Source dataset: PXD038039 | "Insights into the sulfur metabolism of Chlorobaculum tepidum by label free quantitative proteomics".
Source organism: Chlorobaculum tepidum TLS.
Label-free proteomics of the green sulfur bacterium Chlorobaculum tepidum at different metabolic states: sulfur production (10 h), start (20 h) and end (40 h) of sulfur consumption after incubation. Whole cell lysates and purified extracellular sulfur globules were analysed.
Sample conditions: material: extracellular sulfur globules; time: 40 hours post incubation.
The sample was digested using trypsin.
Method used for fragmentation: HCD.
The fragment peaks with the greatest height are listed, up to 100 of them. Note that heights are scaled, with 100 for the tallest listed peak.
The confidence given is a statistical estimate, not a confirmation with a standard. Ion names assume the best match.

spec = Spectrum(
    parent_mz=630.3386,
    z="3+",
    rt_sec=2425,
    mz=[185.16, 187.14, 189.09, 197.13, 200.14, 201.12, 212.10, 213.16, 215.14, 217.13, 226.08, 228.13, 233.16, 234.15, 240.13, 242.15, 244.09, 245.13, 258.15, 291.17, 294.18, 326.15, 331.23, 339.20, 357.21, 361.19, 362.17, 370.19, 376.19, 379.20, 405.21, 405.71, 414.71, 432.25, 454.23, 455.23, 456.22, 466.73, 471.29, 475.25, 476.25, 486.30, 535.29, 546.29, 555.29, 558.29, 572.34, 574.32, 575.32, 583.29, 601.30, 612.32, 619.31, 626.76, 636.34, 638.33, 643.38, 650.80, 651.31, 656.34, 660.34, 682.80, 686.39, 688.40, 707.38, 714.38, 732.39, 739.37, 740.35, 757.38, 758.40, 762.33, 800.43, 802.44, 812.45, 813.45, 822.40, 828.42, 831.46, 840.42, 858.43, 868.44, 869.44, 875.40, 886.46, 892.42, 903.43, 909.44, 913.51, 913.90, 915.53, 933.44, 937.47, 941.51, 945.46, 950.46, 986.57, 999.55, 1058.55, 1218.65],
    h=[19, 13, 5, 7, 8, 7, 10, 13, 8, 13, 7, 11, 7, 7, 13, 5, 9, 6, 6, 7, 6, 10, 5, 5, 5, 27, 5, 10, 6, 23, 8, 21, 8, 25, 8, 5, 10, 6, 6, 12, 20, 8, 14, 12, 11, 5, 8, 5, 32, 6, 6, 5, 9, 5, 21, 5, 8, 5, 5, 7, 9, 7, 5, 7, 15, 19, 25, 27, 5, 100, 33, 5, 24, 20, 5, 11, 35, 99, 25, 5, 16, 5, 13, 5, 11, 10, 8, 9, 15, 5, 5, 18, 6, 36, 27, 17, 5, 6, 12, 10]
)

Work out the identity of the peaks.
234.15: y2; 432.25: y4; 546.29: y5; 660.34: y6; 757.38: y7; 379.20: y7++; 858.43: y8; 945.46: y9; 1058.55: y10; 258.15: b2; 357.21: b3; 619.31: b5; 732.39: b6; 831.46: b7; 739.37: y7-H2O; 740.35: y7-NH3; 370.19: y7-H2O++; 840.42: y8-H2O; 240.13: b2-H2O; 339.20: b3-H2O; 454.23: b4-H2O; 601.30: b5-H2O; 714.38: b6-H2O; 813.45: b7-H2O; 185.16: int(IV-CO); 189.09: int(ST); 201.12: int(LS); 212.10: int(PN); 213.16: int(IV); 326.15: int(PNN); 362.17: int(VDF); 376.19: int(DFI); 475.25: int(VDFI)

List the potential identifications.
EKVDFIVLSTPNNPTSK 0.99
Apparently also in the isolation window: RPSDVTTAIQDATGM[Oxidation]ALK (3+), giving 331.23: y3; 456.22: b4; 535.29: y5; 555.29: b5; 636.34: y6; 656.34: b6; 707.38: y7; 822.40: y8; 828.42: b8; 941.51: b9; 950.46: y9